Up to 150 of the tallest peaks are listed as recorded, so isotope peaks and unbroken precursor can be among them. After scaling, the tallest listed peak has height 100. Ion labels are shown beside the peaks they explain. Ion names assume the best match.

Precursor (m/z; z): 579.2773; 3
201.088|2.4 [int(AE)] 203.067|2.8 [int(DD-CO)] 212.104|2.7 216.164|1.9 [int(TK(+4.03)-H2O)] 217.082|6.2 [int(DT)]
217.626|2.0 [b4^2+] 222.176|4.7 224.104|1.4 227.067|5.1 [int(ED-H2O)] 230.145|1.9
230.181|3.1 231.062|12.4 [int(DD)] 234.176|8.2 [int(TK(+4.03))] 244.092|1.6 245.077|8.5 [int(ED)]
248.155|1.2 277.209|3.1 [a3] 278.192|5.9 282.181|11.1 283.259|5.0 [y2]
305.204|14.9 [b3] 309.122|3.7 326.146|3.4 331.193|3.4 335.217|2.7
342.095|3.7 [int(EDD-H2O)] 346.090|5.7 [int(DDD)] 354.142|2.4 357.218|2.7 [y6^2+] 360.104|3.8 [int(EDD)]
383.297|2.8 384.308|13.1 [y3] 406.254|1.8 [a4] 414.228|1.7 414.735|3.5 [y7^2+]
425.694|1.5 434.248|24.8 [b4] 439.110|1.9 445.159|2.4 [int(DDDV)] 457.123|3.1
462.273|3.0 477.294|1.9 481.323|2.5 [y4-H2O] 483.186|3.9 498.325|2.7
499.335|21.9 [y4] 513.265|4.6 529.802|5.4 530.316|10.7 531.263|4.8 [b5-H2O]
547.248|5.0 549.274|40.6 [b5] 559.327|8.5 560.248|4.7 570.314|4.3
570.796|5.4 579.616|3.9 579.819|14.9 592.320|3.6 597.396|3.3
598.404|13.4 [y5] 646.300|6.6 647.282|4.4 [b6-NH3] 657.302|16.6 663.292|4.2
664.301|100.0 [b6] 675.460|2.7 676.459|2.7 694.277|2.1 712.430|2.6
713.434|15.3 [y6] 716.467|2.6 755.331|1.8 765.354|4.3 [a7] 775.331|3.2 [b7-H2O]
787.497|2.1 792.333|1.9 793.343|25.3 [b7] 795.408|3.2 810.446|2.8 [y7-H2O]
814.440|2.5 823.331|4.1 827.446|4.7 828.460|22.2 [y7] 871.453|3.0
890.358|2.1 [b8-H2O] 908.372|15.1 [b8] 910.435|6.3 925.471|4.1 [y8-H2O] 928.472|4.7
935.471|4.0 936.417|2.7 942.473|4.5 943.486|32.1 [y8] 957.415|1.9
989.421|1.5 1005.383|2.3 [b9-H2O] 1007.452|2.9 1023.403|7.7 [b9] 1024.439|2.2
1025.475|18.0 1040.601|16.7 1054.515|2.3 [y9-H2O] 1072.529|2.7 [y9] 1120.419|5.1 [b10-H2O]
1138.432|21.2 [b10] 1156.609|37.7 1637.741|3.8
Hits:
#1 R(+6.02)AAEDDEDDDVDTK(+4.03)K(+4.03) (almost certain)
PTMs: a heavy SILAC label on R1, a SILAC label on K14 and a SILAC label on K15
Formula: C61[13C]6H100[2H]8N20O33
Precursor error: +0.6 ppm
Explained intensity: 61%
Backbone bonds with an ion: 11 of 14
Protein match: Prothymosin alpha (PTMA, P06454)
Observed mass: 1734.810 Da

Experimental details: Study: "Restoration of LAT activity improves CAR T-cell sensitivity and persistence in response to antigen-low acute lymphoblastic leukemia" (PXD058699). Sample organism: Homo sapiens. The protein sample was treated with trypsin for digestion. For these measurements the instrument was Q Exactive HF-X. Charge deconvolution was applied to those fragments whose charge was readable.